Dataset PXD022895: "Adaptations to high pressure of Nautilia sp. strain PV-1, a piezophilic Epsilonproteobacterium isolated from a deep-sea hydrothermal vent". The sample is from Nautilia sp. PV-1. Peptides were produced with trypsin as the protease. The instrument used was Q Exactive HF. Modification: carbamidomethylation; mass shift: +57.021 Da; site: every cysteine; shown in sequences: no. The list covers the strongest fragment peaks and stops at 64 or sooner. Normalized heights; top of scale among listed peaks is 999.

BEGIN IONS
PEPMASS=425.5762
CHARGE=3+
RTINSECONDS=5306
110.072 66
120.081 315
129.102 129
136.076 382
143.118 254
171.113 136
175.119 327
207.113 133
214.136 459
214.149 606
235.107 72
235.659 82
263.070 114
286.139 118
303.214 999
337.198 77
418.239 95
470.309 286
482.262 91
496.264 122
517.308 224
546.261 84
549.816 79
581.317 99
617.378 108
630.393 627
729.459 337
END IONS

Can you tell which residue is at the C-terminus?
Arginine, i.e. R.

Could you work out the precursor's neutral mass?
1273.707 Da [(m/z − 1.00728) × 3].

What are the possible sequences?
1. LGLDM(ox)VIVDKR	confident, 99%

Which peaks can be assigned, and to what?
m/z 143.118: a2
m/z 171.113: b2
m/z 175.119: y1
m/z 263.070: int DM(ox)
m/z 286.139: int GLD
m/z 303.214: y2
m/z 418.239: y3
m/z 482.262: b5-CH4SO
m/z 496.264: y8(2+)
m/z 517.308: y4
m/z 546.261: b5
m/z 581.317: y10(2+)
m/z 630.393: y5
m/z 729.459: y6

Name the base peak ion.
Identity of m/z 303.214: y2 - the last 2 residues (KR), charge 1+.

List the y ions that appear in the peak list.
y1, y2, y3, y4, y5, y6, y8 and y10.

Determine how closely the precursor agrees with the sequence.
The mass error is +0.3 ppm, as the calculated m/z is 425.5761.

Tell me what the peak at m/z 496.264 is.
You are looking at y8(2+) at m/z 496.264, which corresponds to the last 8 residues (DMVIVDKR), charge 2+.